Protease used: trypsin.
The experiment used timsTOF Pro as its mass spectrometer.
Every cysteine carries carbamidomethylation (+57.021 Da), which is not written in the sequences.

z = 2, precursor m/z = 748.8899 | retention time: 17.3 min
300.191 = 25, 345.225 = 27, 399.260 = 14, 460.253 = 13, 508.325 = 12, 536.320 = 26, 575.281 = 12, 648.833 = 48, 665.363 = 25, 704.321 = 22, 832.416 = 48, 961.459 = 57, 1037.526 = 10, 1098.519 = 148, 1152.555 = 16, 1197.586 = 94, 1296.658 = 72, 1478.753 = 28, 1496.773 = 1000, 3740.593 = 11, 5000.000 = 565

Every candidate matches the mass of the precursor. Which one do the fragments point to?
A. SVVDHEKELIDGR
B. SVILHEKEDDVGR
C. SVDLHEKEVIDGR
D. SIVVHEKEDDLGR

SIVVHEKEDDLGR, listed as D. Matched b and y ions by option: 2 for A, 2 for B, 2 for C and 16 for D.

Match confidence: 0.99
Peak identities:
b3: 300.191
y3: 345.225
b4: 399.260
y4: 460.253
a5: 508.325
b5: 536.320
y5: 575.281
y11(2+): 648.833
b6: 665.363
y6: 704.321
y7: 832.416
y8: 961.459
b9: 1037.526
y9: 1098.519
b10: 1152.555
y10: 1197.586
y11: 1296.658
parent: 1496.773